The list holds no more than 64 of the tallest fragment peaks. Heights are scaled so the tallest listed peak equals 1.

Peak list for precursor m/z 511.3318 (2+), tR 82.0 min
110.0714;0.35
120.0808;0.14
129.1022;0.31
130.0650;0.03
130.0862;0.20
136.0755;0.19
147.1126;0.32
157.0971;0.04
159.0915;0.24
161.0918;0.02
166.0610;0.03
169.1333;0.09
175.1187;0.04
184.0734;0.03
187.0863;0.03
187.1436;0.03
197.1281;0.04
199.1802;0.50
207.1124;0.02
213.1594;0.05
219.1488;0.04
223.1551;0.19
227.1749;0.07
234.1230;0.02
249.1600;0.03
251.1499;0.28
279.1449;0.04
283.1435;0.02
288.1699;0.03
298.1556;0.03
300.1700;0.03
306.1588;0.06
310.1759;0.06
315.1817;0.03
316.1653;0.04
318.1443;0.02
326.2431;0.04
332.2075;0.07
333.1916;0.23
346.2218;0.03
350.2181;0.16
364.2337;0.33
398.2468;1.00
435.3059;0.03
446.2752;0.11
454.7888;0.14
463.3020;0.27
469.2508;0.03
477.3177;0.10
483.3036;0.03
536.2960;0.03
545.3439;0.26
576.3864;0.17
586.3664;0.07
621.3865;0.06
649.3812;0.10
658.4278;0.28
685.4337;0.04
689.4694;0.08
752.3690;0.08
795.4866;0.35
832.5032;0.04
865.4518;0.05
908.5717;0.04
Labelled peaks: 147.1126: y1 +K, 333.1916: y2 +W, 446.2752: y3 +L, 545.3439: y4 +V, 658.4278: y5 +I, 795.4866: y6 +H, 398.2468: y6²⁺, 908.5717: y7 +I, 454.7888: y7²⁺, 227.1749: b2 +II, 364.2337: b3 +H, 477.3177: b4 +I, 576.3864: b5 +V, 689.4694: b6 +L, 129.1022: y1-H2O, 130.0862: y1-NH3, 315.1817: y2-H2O, 316.1653: y2-NH3, 346.2218: b3-H2O, 199.1802: a2, 213.1594: int IV, 223.1551: int IH-CO, 251.1499: int IH, 300.1700: int LW, 326.2431: int IVL, 350.2181: int HIV, 463.3020: int IHIV, 110.0714: immonium H, 159.0915: immonium W
Putative IDs:
1. IIHIVLWK, 99%
Source protein: Stress responsive alpha-beta barrel (A0A0F7SEJ0)
Residues: 4-11
Organism: Phaffia rhodozyma
Precursor neutral mass: 1020.649 Da
Order not fixed by the main ion series: none

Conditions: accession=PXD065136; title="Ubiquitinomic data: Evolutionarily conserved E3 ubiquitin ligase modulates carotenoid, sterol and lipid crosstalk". Source species: Phaffia rhodozyma. Sample details: strain: CBS 6938; genotype: wild type; material: cells; time: 12 h culture; extract: K-ε-GG ubiquitin remnant peptide enrichment. The protease used was trypsin. Spectra were acquired by HCD fragmentation; the instrument was Q Exactive HF-X.